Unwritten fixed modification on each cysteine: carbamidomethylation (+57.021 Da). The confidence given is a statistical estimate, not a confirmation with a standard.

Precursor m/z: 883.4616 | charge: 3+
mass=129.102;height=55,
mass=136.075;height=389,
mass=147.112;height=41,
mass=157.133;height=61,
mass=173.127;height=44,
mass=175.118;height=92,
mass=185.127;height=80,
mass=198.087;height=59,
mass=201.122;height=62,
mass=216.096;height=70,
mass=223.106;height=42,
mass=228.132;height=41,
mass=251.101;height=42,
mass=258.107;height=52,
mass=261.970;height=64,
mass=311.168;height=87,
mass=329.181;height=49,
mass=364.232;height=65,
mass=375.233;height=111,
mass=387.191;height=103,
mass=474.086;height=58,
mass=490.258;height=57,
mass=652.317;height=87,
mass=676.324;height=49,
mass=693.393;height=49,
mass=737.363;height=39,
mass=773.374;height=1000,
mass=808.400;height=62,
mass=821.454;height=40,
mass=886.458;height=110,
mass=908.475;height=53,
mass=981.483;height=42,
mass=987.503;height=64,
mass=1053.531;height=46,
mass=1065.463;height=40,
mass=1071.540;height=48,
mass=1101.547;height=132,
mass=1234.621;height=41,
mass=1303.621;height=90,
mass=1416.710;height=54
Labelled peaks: 136.075 -> Imm-Y, 173.127 -> int SL-CO, 175.118 -> y1, 198.087 -> int QS-H2O, 201.122 -> int SL, 216.096 -> int QS, 223.106 -> int SY-CO, 228.132 -> int LN, 251.101 -> int SY, 258.107 -> int EQ, 311.168 -> int LNT-H2O, 329.181 -> int LNT, 364.232 -> b3, 375.233 -> y3, 387.191 -> y7++, 490.258 -> y4, 652.317 -> b11-H2O++, 676.324 -> y6, 693.393 -> b6, 773.374 -> y7, 821.454 -> b7, 886.458 -> y8, 908.475 -> b8, 987.503 -> y9, 1053.531 -> b9-H2O, 1071.540 -> b9, 1101.547 -> y10, 1303.621 -> b11-H2O, 1416.710 -> b12-H2O
Best match: ILHSLEQSYYSILNTIPGEDVTR - 90%
Modifications: none; Elemental formula: C118H186N30O39; Monoisotopic mass: 2647.3493 Da; Bonds covered: 13 of 22; From protein: GTP cyclohydrolase 1 (TRIADDRAFT_19344, B3RJS9); Residues: 60-82; Precursor neutral mass: 2647.363 Da

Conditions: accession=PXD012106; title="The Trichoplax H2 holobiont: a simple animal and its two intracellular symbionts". The biological source of the sample is Trichoplax sp. H2. Sample details: material: whole animals. Protease for the digest: trypsin. Tandem mass spectra were obtained on Q Exactive by means of HCD fragmentation.